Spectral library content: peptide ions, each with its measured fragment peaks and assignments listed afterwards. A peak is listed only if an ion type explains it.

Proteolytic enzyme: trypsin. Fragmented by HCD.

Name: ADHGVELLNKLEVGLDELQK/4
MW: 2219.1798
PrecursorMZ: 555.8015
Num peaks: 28
110.07 41 imm(H)
129.10 87 y1-18
130.09 26 y1-17
147.11 53 y1
257.16 13 y2-18
258.15 30 y2-17
275.17 20 y2
306.12 7 b3-18
324.13 23 b3
358.16 15 LDE internal
381.15 21 b4
388.26 25 y3
452.23 8 a5
480.22 34 b5
517.30 24 y4
586.83 11 b11-18^2
595.84 14 b11^2
609.27 63 b6
632.33 100 y5
660.36 23 b12^2
722.35 49 b7
745.41 20 y6
802.43 43 y7
835.44 29 b8
901.50 10 y8
949.48 25 b9
1030.55 12 y9
1143.63 11 y10
Certainty: 99%

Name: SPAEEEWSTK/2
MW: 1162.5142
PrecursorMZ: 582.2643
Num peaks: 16
129.10 100 y1-18
130.09 49 y1-17
147.11 65 y1
157.10 30 a2
159.09 6 imm(W)
185.09 20 b2
238.12 7 b3-18
248.16 6 y2
256.13 10 b3
335.19 9 y3
521.27 8 y4
538.75 14 y9^2
650.32 7 y5
779.36 13 y6
908.40 17 y7
979.44 27 y8
Certainty: 99%

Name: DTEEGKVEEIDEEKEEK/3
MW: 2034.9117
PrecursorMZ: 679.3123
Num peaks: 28
129.10 30 y1-18
130.09 6 y1-17
147.11 10 y1
189.09 20 a2
199.07 10 b2-18
203.10 6 y3^2
217.08 10 b2
258.15 5 y2-18
276.16 4 y2
328.12 6 b3-18
387.19 9 y3-18
414.23 3 EGKV internal
662.34 5 y5
773.38 15 y6-18
781.39 5 y13^2
791.39 100 y6
836.90 4 y14-18^2
837.40 7 y14-17^2
888.40 5 b8
901.43 6 y15-18^2
901.92 3 y15-17^2
902.42 4 y15-17^2 M+1
906.41 10 y7
910.42 6 y15^2
1017.45 5 b9
1019.49 7 y8
1148.56 5 y9
1376.65 6 y11
Certainty: 99%